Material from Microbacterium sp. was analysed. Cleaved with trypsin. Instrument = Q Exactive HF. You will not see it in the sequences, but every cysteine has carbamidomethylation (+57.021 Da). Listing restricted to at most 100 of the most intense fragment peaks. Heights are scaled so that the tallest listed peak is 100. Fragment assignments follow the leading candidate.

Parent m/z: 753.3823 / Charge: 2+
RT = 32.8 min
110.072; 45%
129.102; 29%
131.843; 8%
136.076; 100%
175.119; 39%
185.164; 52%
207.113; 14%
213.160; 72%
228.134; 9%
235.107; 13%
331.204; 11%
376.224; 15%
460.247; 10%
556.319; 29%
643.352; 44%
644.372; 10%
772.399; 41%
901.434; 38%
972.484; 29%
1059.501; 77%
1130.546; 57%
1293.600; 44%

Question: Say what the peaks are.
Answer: 136.076 (imm(Y)), 1059.501 (y10), 213.160 (b2), 1130.546 (y11), 185.164 (a2), 643.352 (y6), 1293.600 (y12), 772.399 (y7), 175.119 (y1), 901.434 (y8), 556.319 (y5), 972.484 (y9), 376.224 (b3), 207.113 (int. YA-CO), 235.107 (int. YA), 228.134 (int. QV)

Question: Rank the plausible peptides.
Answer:
* VLYASAEESPGQVR	very high

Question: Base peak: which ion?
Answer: Ion: imm(Y). m/z: 136.076. Corresponds to the immonium ion of tyrosine.

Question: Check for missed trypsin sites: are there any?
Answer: None were missed.